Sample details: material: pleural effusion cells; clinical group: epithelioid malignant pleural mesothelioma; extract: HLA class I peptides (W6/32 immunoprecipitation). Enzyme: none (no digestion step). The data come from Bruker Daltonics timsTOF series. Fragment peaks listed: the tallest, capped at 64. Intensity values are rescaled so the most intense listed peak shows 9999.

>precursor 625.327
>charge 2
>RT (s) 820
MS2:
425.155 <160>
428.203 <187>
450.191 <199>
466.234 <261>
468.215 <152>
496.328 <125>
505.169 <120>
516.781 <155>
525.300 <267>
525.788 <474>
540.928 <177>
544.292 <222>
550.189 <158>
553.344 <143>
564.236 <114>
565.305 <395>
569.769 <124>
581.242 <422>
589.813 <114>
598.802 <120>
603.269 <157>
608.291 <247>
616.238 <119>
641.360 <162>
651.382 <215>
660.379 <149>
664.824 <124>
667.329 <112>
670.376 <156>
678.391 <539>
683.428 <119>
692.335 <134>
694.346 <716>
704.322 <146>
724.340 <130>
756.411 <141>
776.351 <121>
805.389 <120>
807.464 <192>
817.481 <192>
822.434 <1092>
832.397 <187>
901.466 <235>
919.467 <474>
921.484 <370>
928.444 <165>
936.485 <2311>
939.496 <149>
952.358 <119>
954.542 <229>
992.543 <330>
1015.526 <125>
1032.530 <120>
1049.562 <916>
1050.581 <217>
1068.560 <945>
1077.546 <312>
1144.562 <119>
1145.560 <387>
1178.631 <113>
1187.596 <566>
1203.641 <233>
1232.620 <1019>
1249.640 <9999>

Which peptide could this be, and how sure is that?
AELNKLRQDY
Confidence: 99%

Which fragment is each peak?
425.155 y3, 428.203 b4, 516.781 y8-NH3++, 525.300 y8++, 525.788 b9-H2O++, 564.236 y4-NH3, 581.242 y4, 589.813 y9++, 651.382 b6-H2O, 694.346 y5, 805.389 y6-NH3, 807.464 b7-H2O, 822.434 y6, 919.467 y7-NH3, 936.485 y7, 1032.530 y8-NH3, 1049.562 y8, 1050.581 b9-H2O, 1068.560 b9, 1178.631 y9, 1249.640 parent
Another precursor seems to contribute: EEADKLVRQY/2 at m/z 625.82, with 466.234 y3, 565.305 y4, 678.391 y5, 992.543 y8